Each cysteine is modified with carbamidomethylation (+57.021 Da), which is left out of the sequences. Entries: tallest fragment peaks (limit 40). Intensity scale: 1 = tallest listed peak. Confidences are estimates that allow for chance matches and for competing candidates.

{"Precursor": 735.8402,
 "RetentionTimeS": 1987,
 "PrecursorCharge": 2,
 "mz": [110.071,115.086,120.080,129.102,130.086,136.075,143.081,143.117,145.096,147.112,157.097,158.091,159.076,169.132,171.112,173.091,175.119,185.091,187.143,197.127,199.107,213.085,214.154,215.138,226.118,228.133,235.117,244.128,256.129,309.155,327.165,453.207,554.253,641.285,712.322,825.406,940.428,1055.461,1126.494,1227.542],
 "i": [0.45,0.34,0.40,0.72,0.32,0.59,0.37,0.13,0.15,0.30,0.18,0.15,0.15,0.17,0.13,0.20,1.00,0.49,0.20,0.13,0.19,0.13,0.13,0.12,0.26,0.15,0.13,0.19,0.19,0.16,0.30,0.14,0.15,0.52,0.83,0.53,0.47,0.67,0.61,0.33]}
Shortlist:
1. AATTADDLASTYDR, 0.99
Modifications: none
Molecular formula: C60H95N17O26
Precursor error: +1.7 ppm
Share of listed intensity explained: 62%
Cleavages seen: 11 of 13
Organism: Phaeodactylum tricornutum
Fragment assignments:
* 175.119 = y1
* 453.207 = y3
* 554.253 = y4
* 641.285 = y5
* 712.322 = y6
* 825.406 = y7
* 940.428 = y8
* 1055.461 = y9
* 1126.494 = y10
* 1227.542 = y11
* 143.081 = b2
* 244.128 = b3
* 158.091 = y1-NH3
* 226.118 = b3-H2O
* 327.165 = b4-H2O
* 115.086 = a2
* 145.096 = int(AT-CO)
* 159.076 = int(AS)
* 173.091 = int(AT)
* 136.075 = Y immonium

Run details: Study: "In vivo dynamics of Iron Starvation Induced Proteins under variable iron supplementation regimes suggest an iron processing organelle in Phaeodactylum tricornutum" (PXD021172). The sample analysed here came from Phaeodactylum tricornutum. Sample details: material: cells. The proteins underwent trypsin digestion. Spectrometer: Q Exactive Plus.